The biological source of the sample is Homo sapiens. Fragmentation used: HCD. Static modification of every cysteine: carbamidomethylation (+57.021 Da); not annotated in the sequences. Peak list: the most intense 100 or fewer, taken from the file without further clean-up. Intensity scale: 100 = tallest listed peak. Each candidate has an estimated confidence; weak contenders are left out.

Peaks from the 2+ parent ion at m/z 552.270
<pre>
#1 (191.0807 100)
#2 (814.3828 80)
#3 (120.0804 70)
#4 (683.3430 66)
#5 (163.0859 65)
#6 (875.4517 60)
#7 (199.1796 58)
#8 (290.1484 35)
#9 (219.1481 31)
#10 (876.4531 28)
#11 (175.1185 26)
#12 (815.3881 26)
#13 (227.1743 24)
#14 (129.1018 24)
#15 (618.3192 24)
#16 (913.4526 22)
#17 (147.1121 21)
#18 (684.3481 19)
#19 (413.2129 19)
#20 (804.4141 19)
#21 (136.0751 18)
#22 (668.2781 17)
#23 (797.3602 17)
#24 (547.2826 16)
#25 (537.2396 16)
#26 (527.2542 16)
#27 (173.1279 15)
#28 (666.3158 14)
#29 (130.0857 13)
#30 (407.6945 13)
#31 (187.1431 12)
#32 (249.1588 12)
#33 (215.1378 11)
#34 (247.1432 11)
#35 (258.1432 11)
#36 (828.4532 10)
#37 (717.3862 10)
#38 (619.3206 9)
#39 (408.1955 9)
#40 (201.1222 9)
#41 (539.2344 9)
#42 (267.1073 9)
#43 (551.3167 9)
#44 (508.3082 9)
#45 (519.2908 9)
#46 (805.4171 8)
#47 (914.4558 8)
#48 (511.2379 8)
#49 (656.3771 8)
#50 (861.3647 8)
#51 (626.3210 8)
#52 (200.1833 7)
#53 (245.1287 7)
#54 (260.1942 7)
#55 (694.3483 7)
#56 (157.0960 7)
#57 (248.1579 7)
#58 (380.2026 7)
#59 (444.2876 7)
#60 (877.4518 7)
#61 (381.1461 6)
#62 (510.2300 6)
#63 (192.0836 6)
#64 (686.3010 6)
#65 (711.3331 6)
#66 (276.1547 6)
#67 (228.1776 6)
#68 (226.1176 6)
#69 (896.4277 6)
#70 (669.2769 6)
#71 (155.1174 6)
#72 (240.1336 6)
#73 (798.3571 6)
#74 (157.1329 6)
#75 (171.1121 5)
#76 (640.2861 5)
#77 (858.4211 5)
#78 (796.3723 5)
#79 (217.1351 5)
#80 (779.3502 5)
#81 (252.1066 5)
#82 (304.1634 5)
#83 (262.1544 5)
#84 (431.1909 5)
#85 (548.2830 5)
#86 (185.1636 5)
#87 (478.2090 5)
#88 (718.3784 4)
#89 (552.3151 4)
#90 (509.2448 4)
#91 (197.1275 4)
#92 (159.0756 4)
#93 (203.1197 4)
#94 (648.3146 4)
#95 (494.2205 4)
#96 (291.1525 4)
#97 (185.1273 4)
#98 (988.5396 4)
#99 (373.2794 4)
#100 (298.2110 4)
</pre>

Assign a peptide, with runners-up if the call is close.
- [+43.0058]-FVMGVNHEK | 90%

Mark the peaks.
y1 = 147.11 | y2 = 276.15 | y3 = 413.21 | y4 = 527.25 | y5 = 626.32 | y6 = 683.34 | y7 = 814.38 | y7^2+ = 407.69 | y8 = 913.45 | b1 = 191.08 | b2 = 290.15 | b4 = 478.21 | y1-H2O = 129.10 | y1-NH3 = 130.09 | y2-H2O = 258.14 | y4-H2O = 509.24 | y4-NH3 = 510.23 | y6-NH3 = 666.32 | y7-H2O = 796.37 | y7-NH3 = 797.36 | y8-NH3 = 896.43 | a1 = 163.09 | a2 = 262.15 | internal GV = 157.10 | internal NH = 252.11 | internal HE = 267.11 | internal GVNH = 408.20 | imm. F = 120.08 | b1 M+1 = 192.08 | b2 M+1 = 291.15 | y6 M+1 = 684.35 | y7-NH3 M+1 = 798.36 | y7 M+1 = 815.39 | y8 M+1 = 914.46

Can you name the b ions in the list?
b1, b2 and b4.

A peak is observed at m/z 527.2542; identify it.
Assignment for m/z 527.2542: y4, i.e. the last 4 residues (NHEK), charge 1+.

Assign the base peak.
The ion b1 accounts for m/z 191.0807: the first residue (F), charge 1+.

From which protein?
Glyceraldehyde-3-phosphate dehydrogenase (GAPDH, P04406), residues 131 to 139.